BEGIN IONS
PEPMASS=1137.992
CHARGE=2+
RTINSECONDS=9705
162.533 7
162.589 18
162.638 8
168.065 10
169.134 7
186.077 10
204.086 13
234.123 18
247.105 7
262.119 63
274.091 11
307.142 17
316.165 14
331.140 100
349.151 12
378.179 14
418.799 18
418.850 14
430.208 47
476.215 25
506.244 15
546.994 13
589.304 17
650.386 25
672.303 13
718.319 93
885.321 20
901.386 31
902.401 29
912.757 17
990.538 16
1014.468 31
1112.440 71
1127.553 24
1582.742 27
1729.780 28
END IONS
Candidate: NFSVFYYEILNS(+79.97)PDQAC(+57.02)K (very strong)
Modified residues: phosphorylation on S12 and carbamidomethylation on C17
Chemical formula: C100H144N23O34PS
Theoretical neutral mass: 2273.9704 Da
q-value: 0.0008
From protein: 14-3-3 protein zeta-like (LOC113116718, A0A6P6R5Y0)
Neutral mass: 2273.969 Da
Order not fixed by the main ion series: N1-F2, V4-I9, L10-N11, P13-D14, C17-K18
Marked peaks:
* 331.14 = b3-H2O
* 718.32 = y6
* 1112.44 = y9
* 262.12 = b2
* 430.21 = b4-H2O
* 901.39 = y8-H3PO4
* 1014.47 = y9-H3PO4
* 1729.78 = y14-H3PO4
* 1582.74 = y13-H3PO4
* 1127.55 = y10-H3PO4
* 885.32 = y7
* 234.12 = a2
* 307.14 = y2
* 506.24 = y4
* 378.18 = y3
* 349.15 = b3

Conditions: The sample material stems from Carassius carassius. Sample details: material: brain; extract: phosphopeptides (TiO2 enrichment). Cleaved with trypsin. The instrument used was Q Exactive.